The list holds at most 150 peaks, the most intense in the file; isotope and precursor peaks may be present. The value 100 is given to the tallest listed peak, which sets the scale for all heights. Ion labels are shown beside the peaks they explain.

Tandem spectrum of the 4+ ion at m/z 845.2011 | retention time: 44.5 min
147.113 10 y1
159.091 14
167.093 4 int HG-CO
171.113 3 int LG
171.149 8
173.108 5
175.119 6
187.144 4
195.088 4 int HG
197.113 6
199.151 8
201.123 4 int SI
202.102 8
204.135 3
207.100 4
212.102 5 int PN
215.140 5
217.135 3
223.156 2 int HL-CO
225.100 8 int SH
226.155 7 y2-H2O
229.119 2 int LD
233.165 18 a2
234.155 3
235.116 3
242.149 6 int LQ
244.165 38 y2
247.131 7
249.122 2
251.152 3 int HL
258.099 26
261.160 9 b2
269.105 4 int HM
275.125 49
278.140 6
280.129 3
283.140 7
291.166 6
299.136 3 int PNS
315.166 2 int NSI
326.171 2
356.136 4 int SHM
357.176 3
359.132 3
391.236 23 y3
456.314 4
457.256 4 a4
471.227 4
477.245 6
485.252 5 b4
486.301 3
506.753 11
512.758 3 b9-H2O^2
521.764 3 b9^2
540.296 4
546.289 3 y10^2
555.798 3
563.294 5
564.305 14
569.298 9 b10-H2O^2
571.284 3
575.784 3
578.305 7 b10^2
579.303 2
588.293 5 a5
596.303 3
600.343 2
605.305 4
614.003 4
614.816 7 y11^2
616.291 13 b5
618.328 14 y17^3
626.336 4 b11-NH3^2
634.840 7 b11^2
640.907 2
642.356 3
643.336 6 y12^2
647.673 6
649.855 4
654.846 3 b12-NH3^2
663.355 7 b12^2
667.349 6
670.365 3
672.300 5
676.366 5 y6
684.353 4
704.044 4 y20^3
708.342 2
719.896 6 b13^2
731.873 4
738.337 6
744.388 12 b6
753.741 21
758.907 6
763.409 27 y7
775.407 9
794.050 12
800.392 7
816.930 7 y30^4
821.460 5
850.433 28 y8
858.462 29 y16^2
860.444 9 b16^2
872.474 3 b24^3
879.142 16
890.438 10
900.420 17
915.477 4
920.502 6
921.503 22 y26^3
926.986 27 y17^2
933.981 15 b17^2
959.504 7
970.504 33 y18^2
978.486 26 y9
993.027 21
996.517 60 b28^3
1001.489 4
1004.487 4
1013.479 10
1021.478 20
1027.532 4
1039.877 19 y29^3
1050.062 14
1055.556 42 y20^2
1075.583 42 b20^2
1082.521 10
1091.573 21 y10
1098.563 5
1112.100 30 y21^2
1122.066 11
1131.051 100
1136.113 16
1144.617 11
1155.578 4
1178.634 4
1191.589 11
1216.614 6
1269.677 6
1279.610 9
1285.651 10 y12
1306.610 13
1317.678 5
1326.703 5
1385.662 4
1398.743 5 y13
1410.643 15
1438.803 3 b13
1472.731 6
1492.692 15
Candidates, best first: {"IFSHMKPNSILGLSHGFLLGHLQSSGLDFPK": 0.99}
Chemical formula: C156H241N41O41S | Mass error: -0.0 ppm | Intensity explained: 49% | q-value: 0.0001 | Source protein: Ketol-acid reductoisomerase, chloroplastic (At3g58610, Q05758) | Position in protein: 206-236

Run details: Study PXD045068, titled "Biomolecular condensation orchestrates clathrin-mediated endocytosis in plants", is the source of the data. Species: Arabidopsis thaliana. Experimental condition: strain: PSB-D; material: cell suspension culture. The digestion used trypsin. Acquired on Q Exactive.